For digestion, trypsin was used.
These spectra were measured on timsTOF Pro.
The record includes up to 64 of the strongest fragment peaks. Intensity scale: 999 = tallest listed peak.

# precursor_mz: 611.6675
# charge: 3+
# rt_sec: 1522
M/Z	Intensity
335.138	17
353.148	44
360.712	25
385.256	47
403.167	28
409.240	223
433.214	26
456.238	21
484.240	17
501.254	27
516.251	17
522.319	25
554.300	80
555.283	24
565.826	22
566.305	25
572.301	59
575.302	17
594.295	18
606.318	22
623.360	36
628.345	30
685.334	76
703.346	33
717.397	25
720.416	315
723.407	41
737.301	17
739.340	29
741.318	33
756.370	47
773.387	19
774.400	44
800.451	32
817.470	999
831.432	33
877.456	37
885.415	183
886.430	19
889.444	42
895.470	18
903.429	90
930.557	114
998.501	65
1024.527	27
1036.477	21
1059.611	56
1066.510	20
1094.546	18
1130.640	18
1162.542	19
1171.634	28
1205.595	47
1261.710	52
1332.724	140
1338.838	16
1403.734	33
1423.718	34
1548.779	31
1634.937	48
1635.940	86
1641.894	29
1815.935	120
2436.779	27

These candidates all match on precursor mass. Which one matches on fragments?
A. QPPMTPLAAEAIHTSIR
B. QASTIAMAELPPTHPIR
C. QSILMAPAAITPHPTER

The answer is B, QASTIAMAELPPTHPIR. How many b and y ions does each candidate match? 1 for A, 17 for B and 0 for C.

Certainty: 99%
What each peak is:
m/z 817.470: y7
m/z 720.416: y6
m/z 409.240: y7++
m/z 885.415: b9-H2O
m/z 1332.724: y12
m/z 930.557: y8
m/z 903.429: b9
m/z 554.300: b6-H2O
m/z 685.334: b7-H2O
m/z 998.501: b10-H2O
m/z 572.301: b6
m/z 1059.611: y9
m/z 756.370: b8-H2O
m/z 385.256: y3
m/z 774.400: b8
m/z 723.407: y13++
m/z 623.360: y5
m/z 703.346: b7
m/z 800.451: y7-NH3
m/z 403.167: AMAE internal
m/z 360.712: y6++
m/z 522.319: y4
m/z 555.283: b6-NH3
m/z 565.826: y10++
m/z 773.387: b15++
m/z 1130.640: y10
m/z 484.240: b5-NH3